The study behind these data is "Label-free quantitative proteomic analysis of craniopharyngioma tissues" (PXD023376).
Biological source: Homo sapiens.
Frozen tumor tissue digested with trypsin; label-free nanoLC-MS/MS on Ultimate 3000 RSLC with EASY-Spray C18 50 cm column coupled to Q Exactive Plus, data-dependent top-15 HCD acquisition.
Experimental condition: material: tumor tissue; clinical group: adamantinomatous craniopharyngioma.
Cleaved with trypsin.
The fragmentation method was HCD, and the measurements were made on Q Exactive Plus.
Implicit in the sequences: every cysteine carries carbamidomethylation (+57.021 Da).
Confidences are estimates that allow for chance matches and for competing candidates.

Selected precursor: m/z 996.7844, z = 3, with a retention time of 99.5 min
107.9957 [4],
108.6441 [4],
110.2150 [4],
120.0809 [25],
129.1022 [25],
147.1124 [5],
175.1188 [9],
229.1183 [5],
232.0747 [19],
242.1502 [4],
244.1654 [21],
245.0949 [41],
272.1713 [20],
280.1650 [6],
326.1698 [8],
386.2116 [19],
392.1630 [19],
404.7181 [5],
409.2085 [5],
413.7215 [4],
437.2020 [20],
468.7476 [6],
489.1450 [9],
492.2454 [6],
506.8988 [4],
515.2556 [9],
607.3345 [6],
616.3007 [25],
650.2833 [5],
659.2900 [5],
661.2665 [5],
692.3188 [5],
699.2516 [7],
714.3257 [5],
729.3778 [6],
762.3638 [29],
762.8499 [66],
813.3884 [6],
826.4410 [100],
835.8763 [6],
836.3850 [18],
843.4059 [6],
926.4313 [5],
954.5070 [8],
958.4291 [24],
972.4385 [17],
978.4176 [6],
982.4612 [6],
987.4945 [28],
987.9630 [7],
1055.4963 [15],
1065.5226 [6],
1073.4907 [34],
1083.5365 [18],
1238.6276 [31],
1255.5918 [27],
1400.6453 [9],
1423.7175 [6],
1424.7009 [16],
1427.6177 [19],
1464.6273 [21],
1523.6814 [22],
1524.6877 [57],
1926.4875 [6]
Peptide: ACKPDLSAETPM(ox)FPGN(deam)GDEQPLTENPR
Estimated confidence: 0.55
Other contenders: ACKPDLSAETP(ox)MFPGN(deam)GDEQPLTENPR [0.45]
Too few site-determining ions to place the modification firmly.
Annotation (best match): Imm-F = 120.0809 | y1 = 175.1188 | b4^2 = 229.1183 | b2 = 232.0747 | int. PM(ox) = 245.0949 | y2 = 272.1713 | int. PDL = 326.1698 | y3 = 386.2116 | int. PM(ox)F = 392.1630 | y7-H2O^2 = 404.7181 | y7^2 = 413.7215 | y8-H2O^2 = 468.7476 | y4 = 515.2556 | y5 = 616.3007 | b12-H2O^2 = 650.2833 | b12^2 = 659.2900 | int. PM(ox)FPGN(deam) = 661.2665 | y13^2 = 714.3257 | y6 = 729.3778 | y14^2 = 762.8499 | y7 = 826.4410 | y15^2 = 836.3850 | b8 = 843.4059 | y17-CH4SO^2 = 926.4313 | y8 = 954.5070 | y17^2 = 958.4291 | b9 = 972.4385 | b10-H2O = 1055.4963 | y9-H2O = 1065.5226 | b10 = 1073.4907 | y9 = 1083.5365 | y11 = 1255.5918 | b13-CH4SO = 1400.6453 | y13 = 1427.6177 | b13 = 1464.6273 | y14 = 1524.6877